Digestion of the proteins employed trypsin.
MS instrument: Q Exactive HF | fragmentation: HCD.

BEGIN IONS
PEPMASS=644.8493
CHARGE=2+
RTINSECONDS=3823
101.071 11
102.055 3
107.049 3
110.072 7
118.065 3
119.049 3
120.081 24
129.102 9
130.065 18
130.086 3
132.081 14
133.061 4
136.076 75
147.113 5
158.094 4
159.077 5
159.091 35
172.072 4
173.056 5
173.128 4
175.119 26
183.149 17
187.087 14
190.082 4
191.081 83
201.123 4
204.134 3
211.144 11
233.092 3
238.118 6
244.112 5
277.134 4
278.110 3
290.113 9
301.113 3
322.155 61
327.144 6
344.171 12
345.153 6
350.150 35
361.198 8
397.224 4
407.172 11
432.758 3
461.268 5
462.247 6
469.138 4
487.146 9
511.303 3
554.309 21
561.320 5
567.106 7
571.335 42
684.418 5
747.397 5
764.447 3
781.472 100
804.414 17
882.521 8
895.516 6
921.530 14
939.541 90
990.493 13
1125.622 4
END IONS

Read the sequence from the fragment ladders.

Precursor: m/z 644.8493; charge: 2+; neutral mass: 1287.684 Da.

In the y series, reading runs from the C-terminus and begins at water plus a proton (19.018):
y1 175.119: +156.101 = R
y2 361.198: +186.079 = W
y4 571.335: +210.137 = a gap that could be L/I + P
y5 684.418: +113.083 = L/I
y6 781.472: +97.054 = P
y7 882.521: +101.049 = T
y8 939.541: +57.020 = G
y9 1125.622: +186.081 = W
Beyond the last y ion, up to the whole peptide (MH+): 163.07 = Y

We read the b series from the N-terminus, starting from a proton (1.007):
b2 350.150: +349.143 = a gap that could be W + Y
b3 407.172: +57.022 = G

So far the sequence reads YWGTPL[210.137 Da]WR, with masses in place of the unread parts. Read L as L or I.

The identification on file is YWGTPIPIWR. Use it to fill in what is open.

PI accounts for the 210.137 gap (calc. 210.137).
The whole peptide comes to 1287.676 Da, against 1287.684 measured.

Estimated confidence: 99%
Assigned peaks: 781.472 y(6); 939.541 y(8); 136.076 imm Y; 322.155 a(2); 571.335 y(4); 159.091 imm W; 350.150 b(2); 175.119 y(1); 554.309 y(4)-NH3; 183.149 PI-CO internal; 921.530 y(8)-H2O; 344.171 y(2)-NH3; 211.144 PI internal; 407.172 b(3); 361.198 y(2); 882.521 y(7); 461.268 y(8)-H2O^2; 684.418 y(5); 159.077 GT internal; 158.094 y(1)-NH3; 1125.622 y(9); 397.224 PIW internal; 764.447 y(6)-NH3; 432.758 y(7)-H2O^2
Likely co-fragmented peptide: DGQWGWVTWR (2+, m/z 645.81): 173.056 b(2); 301.113 b(3); 462.247 y(3); 747.397 y(5); 804.414 y(6); 990.493 y(7)